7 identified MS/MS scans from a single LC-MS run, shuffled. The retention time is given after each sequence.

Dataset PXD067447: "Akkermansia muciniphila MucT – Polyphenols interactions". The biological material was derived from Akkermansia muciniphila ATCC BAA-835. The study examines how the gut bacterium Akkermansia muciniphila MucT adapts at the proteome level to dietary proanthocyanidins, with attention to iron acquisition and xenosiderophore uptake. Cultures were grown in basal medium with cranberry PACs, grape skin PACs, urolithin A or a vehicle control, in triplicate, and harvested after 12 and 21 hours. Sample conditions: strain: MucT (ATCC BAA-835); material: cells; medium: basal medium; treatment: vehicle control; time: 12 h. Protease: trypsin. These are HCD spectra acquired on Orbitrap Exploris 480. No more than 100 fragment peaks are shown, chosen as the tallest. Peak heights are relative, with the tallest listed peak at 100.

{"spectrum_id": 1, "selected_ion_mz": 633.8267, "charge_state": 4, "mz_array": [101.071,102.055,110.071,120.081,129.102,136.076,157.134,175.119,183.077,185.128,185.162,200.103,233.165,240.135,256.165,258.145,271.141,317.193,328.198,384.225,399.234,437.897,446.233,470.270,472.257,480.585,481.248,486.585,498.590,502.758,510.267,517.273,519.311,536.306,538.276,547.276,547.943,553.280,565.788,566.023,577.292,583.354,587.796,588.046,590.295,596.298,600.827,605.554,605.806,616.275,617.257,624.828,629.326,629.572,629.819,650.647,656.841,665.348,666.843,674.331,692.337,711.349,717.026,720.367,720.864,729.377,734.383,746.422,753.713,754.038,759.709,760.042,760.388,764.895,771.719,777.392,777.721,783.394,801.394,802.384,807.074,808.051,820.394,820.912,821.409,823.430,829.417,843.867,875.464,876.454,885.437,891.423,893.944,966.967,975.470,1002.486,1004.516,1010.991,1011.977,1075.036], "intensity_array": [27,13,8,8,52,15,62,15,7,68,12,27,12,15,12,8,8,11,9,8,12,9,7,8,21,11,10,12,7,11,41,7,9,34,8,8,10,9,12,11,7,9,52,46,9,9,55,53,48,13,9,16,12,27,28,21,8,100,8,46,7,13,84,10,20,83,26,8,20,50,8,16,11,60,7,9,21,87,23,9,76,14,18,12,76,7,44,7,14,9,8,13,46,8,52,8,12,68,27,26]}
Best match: LAAQKAYEEAQEEKARQAAEAAR (confidence 99%)
Peak assignments:
- 101.071: imm. Q
- 102.055: imm. E
- 136.076: imm. Y
- 157.134: a2
- 175.119: y1
- 185.128: b2
- 200.103: internal AQ
- 240.135: internal EK-H2O
- 256.165: b3
- 258.145: internal EK
- 271.141: internal AAQ
- 317.193: y3
- 328.198: internal AQK
- 384.225: b4
- 399.234: internal AAQK
- 446.233: y4
- 472.257: y9^2+
- 486.585: y13^3+
- 502.758: b9^2+
- 510.267: y14^3+
- 517.273: y5
- 536.306: y10^2+
- 538.276: b10^2+
- 553.280: y15^3+
- 583.354: b6
- 587.796: y21^4+
- 588.046: y21^4+ isotope
- 596.298: y16^3+
- 600.827: y11^2+
- 605.554: y22^4+
- 605.806: y22^4+ isotope
- 629.326: parent-H2O^4+
- 629.572: parent-NH3^4+
- 629.819: parent-NH3^4+ isotope
- 650.647: y17^3+
- 656.841: y12-NH3^2+
- 665.348: y12^2+
- 674.331: y18^3+
- 717.026: y19^3+
- 720.367: y13-H2O^2+
- 720.864: y13-NH3^2+
- 729.377: y13^2+
- 746.422: b7
- 759.709: y20^3+
- 760.042: y20^3+ isotope
- 764.895: y14^2+
- 783.394: y21^3+
- 807.074: y22^3+
- 820.912: y15-NH3^2+
- 829.417: y15^2+
- 875.464: b8
- 893.944: y16^2+
- 966.967: y17-NH3^2+
- 975.470: y17^2+
- 1002.486: y18-NH3^2+
- 1004.516: b9
- 1010.991: y18^2+
- 1075.036: y19^2+
tR = 19.4 min

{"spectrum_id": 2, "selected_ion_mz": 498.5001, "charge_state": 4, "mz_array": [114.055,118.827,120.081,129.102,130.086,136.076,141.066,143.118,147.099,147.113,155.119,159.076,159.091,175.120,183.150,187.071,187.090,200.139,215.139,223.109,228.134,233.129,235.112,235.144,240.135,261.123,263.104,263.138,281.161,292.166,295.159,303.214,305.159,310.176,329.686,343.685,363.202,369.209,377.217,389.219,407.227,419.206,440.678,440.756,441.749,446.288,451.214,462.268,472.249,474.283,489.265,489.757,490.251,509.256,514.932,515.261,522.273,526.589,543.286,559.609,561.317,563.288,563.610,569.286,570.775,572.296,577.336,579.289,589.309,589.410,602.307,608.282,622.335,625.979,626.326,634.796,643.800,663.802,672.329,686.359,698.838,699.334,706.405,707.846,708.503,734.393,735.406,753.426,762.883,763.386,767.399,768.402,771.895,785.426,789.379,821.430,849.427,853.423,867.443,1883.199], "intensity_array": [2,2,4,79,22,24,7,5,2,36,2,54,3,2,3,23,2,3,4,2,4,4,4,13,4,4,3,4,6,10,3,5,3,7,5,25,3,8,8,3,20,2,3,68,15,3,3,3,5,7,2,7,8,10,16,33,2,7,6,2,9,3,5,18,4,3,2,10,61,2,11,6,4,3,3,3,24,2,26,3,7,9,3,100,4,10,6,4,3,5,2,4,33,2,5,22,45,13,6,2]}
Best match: DAVYKAWQYEYRDRK (confidence 99%)
Peak assignments:
- 129.102: y1-H2O
- 130.086: y1-NH3
- 136.076: imm. Y
- 147.113: y1
- 159.076: a2
- 159.091: imm. W
- 187.071: b2
- 200.139: internal KA
- 235.144: internal VY-CO
- 263.138: internal VY
- 292.166: internal YK
- 303.214: y2
- 363.202: internal YKA
- 369.209: y5^2+
- 462.268: internal AVYK
- 514.932: y11^3+
- 515.261: y7^2+
- 569.286: y12^3+
- 570.775: y8-NH3^2+
- 579.289: y8^2+
- 602.307: y13^3+
- 672.329: y9^2+
- 698.838: y10-H2O^2+
- 699.334: y10-NH3^2+
- 707.846: y10^2+
- 762.883: y11-H2O^2+
- 763.386: y11-NH3^2+
- 771.895: y11^2+
- 849.427: y6-NH3
- 853.423: y12^2+
Likely also present: DFRGLPYK, 2+, precursor 498.27. Ions: b2 263.104, y2 310.176, y3 407.227, b3 419.206, y5 577.336, b5 589.309, b6 686.359
tR = 22.2 min

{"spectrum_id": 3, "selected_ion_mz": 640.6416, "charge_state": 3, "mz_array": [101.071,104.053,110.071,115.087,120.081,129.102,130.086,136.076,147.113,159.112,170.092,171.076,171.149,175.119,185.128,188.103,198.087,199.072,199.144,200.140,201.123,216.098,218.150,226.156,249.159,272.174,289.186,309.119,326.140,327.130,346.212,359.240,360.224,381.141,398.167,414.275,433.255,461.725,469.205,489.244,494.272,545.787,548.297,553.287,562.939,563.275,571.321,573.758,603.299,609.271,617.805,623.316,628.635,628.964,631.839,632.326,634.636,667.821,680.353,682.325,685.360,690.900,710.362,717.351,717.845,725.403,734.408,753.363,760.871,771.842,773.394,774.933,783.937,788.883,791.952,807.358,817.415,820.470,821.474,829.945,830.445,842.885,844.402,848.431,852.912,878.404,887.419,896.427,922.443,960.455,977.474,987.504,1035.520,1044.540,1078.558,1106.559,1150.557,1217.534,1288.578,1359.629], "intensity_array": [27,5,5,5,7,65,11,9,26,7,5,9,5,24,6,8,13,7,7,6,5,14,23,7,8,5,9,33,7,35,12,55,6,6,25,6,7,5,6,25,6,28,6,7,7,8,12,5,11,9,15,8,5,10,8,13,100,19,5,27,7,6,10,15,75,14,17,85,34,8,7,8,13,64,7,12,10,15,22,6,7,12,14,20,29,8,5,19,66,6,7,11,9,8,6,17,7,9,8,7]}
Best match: QSQAAAEEVMRQCQAAAK (confidence 99%)
Peak assignments:
- 101.071: a1
- 104.053: imm. M
- 129.102: y1-H2O
- 130.086: y1-NH3
- 147.113: y1
- 188.103: a2
- 198.087: b2-H2O
- 199.072: b2-NH3
- 200.140: y2-H2O
- 201.123: y2-NH3
- 216.098: b2
- 218.150: y2
- 289.186: y3
- 327.130: b3-NH3
- 360.224: y4
- 398.167: b4-NH3
- 469.205: b5-NH3
- 553.287: y10^2+
- 617.805: y11^2+
- 634.636: parent-H2O^3+
- 682.325: y12^2+
- 717.845: y13^2+
- 753.363: y14^2+
- 771.842: b14-H2O^2+
- 788.883: y15^2+
- 807.358: b15-H2O^2+
- 842.885: b16-H2O^2+
- 844.402: y16-NH3^2+
- 852.912: y16^2+
- 878.404: b17-H2O^2+
- 896.427: y17^2+
- 960.455: parent^2+
tR = 26.4 min

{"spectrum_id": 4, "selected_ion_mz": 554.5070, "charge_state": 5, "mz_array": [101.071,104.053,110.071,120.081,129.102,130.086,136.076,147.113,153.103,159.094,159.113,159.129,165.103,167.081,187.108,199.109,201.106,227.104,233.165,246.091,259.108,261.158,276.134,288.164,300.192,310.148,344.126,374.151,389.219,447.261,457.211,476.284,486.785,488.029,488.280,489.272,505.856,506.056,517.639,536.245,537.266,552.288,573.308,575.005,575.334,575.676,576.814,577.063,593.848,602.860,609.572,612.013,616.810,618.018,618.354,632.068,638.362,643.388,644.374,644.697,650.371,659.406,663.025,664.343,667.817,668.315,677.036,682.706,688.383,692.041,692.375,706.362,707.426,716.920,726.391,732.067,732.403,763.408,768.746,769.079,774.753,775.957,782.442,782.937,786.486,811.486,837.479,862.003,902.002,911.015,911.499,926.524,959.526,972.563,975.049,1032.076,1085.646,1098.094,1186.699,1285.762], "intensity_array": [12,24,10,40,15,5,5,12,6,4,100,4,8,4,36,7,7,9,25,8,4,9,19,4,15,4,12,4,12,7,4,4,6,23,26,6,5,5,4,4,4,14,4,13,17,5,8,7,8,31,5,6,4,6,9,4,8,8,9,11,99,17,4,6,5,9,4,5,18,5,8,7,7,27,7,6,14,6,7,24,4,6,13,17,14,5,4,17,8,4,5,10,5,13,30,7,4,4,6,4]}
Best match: SVLFQMNPETAHKVTLWGLRLAEK (confidence 99%)
Peak assignments:
- 101.071: imm. Q
- 104.053: imm. M
- 110.071: imm. H
- 120.081: imm. F
- 129.102: y1-H2O
- 130.086: y1-NH3
- 147.113: y1
- 159.094: imm. W
- 159.113: a2
- 187.108: b2
- 199.109: internal PE-CO
- 227.104: internal PE
- 233.165: internal LF-CO
- 246.091: internal MN
- 261.158: internal LF
- 276.134: internal FQ
- 300.192: b3
- 374.151: internal QMN
- 389.219: internal LFQ
- 447.261: b4
- 486.785: y8^2+
- 517.639: y13^3+
- 536.245: internal PETAH
- 575.005: y15^3+
- 593.848: y10^2+
- 618.018: y16^3+
- 618.354: y16^3+ isotope
- 643.388: y11^2+
- 650.371: y17^3+
- 664.343: internal PETAHK
- 688.383: y18^3+
- 706.362: b6
- 707.426: y12^2+
- 732.067: y19^3+
- 732.403: y19^3+ isotope
- 774.753: y20^3+
- 775.957: y13^2+
- 786.486: y7
- 811.486: y14^2+
- 862.003: y15^2+
- 926.524: y16^2+
- 972.563: y8
- 975.049: y17^2+
- 1032.076: y18^2+
- 1085.646: y9
- 1186.699: y10
- 1285.762: y11
tR = 39.8 min

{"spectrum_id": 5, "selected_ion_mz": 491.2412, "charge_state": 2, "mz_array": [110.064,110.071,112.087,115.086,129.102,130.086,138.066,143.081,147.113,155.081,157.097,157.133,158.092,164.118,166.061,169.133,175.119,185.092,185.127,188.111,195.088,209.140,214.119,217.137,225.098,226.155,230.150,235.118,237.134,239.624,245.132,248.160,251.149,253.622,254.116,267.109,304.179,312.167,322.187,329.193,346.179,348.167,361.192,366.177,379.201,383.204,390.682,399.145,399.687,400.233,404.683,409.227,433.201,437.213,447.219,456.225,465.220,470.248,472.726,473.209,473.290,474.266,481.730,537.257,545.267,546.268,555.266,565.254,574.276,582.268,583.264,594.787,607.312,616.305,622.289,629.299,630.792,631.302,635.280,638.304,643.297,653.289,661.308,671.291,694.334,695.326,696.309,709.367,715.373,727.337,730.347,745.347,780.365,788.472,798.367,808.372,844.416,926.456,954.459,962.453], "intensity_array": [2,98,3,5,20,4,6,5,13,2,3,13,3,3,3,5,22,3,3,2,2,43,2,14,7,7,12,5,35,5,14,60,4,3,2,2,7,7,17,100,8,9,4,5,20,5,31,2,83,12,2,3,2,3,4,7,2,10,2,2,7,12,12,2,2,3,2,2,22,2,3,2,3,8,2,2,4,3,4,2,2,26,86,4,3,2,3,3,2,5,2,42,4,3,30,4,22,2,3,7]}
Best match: HVEATDPGR (confidence 99%)
Peak assignments:
- 110.071: imm. H
- 112.087: imm. R-NH3
- 158.092: y1-NH3
- 175.119: y1
- 209.140: a2
- 237.134: b2
- 312.167: y3-NH3
- 329.193: y3
- 348.167: b3-H2O
- 366.177: b3
- 437.213: b4
- 545.267: y5
- 616.305: y6
- 635.280: b6-H2O
- 653.289: b6
- 727.337: y7-H2O
- 745.347: y7
- 844.416: y8
tR = 7.2 min

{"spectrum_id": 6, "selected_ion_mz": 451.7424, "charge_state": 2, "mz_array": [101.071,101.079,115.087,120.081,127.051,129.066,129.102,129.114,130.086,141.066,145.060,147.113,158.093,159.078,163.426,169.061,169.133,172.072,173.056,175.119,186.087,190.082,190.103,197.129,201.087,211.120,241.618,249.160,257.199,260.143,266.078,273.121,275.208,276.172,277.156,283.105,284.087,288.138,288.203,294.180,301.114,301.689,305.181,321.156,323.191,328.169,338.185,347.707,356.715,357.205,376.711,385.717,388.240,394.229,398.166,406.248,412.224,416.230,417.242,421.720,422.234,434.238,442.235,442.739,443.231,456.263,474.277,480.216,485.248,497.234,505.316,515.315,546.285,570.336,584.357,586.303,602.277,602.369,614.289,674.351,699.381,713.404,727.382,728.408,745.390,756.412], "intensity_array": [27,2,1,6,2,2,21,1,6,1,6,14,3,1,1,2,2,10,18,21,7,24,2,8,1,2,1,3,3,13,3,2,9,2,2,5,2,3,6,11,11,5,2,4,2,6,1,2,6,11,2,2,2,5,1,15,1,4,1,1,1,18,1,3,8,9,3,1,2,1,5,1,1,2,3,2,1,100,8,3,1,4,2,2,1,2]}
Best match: DGQPVMKK (confidence 99%)
Peak assignments:
- 101.071: imm. Q
- 129.102: y1-H2O
- 130.086: y1-NH3
- 145.060: a2
- 147.113: y1
- 158.093: internal GQ-CO
- 169.133: internal PV-CO
- 173.056: b2
- 186.087: internal GQ
- 197.129: internal PV
- 257.199: y2-H2O
- 260.143: internal MK
- 273.121: a3
- 275.208: y2
- 283.105: b3-H2O
- 284.087: b3-NH3
- 301.114: b3
- 301.689: y5^2+
- 328.169: internal PVM
- 357.205: y6-NH3^2+
- 385.717: y7-NH3^2+
- 388.240: y3-H2O
- 394.229: y7^2+
- 398.166: b4
- 406.248: y3
- 442.739: parent-H2O^2+
- 443.231: parent-NH3^2+
- 456.263: internal PVMK
- 497.234: b5
- 505.316: y4
- 602.369: y5
- 713.404: y6-NH3
tR = 7.4 min

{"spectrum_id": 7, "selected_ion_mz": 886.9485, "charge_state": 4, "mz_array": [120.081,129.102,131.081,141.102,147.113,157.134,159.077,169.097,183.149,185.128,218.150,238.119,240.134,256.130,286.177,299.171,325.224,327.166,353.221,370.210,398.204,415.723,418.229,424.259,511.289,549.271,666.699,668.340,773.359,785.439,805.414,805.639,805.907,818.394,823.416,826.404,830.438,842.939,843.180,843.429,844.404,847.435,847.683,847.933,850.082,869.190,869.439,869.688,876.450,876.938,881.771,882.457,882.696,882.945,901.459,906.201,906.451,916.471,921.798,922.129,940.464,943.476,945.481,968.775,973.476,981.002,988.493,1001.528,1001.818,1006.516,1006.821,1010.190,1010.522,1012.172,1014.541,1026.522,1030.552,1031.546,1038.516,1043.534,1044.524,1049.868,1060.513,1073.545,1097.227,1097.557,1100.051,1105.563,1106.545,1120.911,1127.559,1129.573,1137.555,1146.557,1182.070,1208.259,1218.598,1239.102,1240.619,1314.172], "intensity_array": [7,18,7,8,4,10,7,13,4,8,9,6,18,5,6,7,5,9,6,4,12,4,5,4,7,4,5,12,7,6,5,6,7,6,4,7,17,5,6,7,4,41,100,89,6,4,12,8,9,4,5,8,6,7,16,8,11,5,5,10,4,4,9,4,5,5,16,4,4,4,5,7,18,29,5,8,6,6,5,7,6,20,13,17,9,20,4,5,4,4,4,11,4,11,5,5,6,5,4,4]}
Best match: ASPAALAEAHFLLGRAAFDQGDFKSSISHMAEAK (confidence 99%)
Peak assignments:
- 120.081: imm. F
- 129.102: y1-H2O
- 131.081: a2
- 147.113: y1
- 159.077: b2
- 218.150: y2
- 238.119: b3-H2O
- 240.134: internal PAA
- 256.130: b3
- 299.171: a4
- 327.166: b4
- 353.221: internal PAAL
- 370.210: a5
- 398.204: b5
- 418.229: y4
- 424.259: internal PAALA
- 511.289: b6
- 549.271: y5
- 668.340: y12^2+
- 773.359: y7
- 818.394: y15^2+
- 847.435: y32^4+
- 847.683: y32^4+ isotope
- 847.933: y32^4+ 2nd isotope
- 869.190: y33^4+
- 869.439: y33^4+ isotope
- 869.688: y33^4+ 2nd isotope
- 882.457: parent-H2O^4+
- 882.696: parent-NH3^4+
- 882.945: parent-NH3^4+ isotope
- 901.459: b10-H2O
- 921.798: y25^3+
- 922.129: y25^3+ isotope
- 945.481: y26^3+
- 973.476: y9
- 988.493: y27^3+
- 1010.522: b20-H2O^2+
- 1012.172: y28^3+
- 1049.868: y29^3+
- 1060.513: y10
- 1073.545: y30^3+
- 1097.227: y31^3+
- 1097.557: y31^3+ isotope
- 1105.563: b22^2+
- 1129.573: y32^3+
tR = 38.1 min